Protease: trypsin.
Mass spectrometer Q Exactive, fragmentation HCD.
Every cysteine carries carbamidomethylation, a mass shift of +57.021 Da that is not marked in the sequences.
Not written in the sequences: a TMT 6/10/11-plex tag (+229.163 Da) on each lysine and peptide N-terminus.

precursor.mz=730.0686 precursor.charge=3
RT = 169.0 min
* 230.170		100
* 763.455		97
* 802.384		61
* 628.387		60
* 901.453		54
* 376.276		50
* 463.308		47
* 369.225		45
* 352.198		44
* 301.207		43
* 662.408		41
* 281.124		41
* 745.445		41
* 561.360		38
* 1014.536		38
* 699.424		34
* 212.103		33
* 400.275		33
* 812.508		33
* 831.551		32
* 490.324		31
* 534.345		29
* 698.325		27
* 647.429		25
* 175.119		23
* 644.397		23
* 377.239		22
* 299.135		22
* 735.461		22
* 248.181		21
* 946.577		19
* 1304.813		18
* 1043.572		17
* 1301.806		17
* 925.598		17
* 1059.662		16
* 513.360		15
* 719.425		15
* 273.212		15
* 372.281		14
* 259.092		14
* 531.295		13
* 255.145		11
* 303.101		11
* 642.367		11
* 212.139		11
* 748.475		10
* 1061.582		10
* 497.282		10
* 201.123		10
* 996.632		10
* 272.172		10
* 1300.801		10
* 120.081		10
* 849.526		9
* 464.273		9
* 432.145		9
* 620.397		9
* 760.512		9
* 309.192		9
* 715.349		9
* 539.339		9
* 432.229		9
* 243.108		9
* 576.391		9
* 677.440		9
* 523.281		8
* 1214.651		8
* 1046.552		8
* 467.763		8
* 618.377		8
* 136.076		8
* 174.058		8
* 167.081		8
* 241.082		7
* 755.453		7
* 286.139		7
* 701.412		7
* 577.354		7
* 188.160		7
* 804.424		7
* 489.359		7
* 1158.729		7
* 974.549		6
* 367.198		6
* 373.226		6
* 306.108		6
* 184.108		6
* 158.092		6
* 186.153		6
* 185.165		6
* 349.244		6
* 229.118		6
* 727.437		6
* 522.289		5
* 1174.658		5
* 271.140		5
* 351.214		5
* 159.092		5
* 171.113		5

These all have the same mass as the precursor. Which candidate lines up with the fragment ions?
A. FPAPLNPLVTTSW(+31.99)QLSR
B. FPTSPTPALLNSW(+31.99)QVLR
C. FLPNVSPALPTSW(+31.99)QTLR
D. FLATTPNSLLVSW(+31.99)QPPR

D
b and y ions with a match: 3 for A, 3 for B, 4 for C and 17 for D.

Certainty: 90%
Fragment assignments: immonium F = 120.08 | y1-NH3 = 158.09 | immonium W = 159.09 | y1 = 175.12 | tag ion = 230.17 | y2-NH3 = 255.15 | y2 = 272.17 | internal PNS-H2O = 281.12 | internal PNS = 299.14 | a1 = 349.24 | y3-H2O = 351.21 | y3-NH3 = 352.20 | y3 = 369.23 | b1 = 377.24 | b2 = 490.32 | y4 = 497.28 | b3 = 561.36 | b4-H2O = 644.40 | b4 = 662.41 | y5-NH3 = 698.33 | y5 = 715.35 | a5 = 735.46 | b5-H2O = 745.45 | b5 = 763.46 | y6 = 802.38 | y7 = 901.45 | b7 = 974.55 | y8 = 1014.54 | b8-H2O = 1043.57 | b8 = 1061.58 | b9 = 1174.66 | y10 = 1214.65